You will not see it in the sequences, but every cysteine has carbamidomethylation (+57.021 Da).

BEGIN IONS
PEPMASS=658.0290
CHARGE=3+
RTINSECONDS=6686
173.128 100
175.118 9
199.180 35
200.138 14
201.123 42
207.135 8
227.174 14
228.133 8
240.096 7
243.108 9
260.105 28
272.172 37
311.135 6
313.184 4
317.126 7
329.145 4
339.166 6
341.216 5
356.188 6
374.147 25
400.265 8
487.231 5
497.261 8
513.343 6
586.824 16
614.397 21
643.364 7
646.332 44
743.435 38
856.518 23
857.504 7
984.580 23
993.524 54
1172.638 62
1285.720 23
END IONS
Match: none found

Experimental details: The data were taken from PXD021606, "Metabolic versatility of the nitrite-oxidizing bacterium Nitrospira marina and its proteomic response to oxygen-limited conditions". Organism of origin: Nitrospira marina Nb-295. Nitrospira marina Nb-295 genome was analysed and its physiology tested; the proteome was compared between cultures grown at atmospheric O2 (~200 µM) and O2-limiting conditions (~5.6 µM). Cells were harvested in exponential growth from replicate cultures of each treatment and analysed by shotgun proteomics with spectral counting. Conditions of this sample: strain: Nb-295; material: cells. Digest: trypsin. Spectrometer: Q Exactive.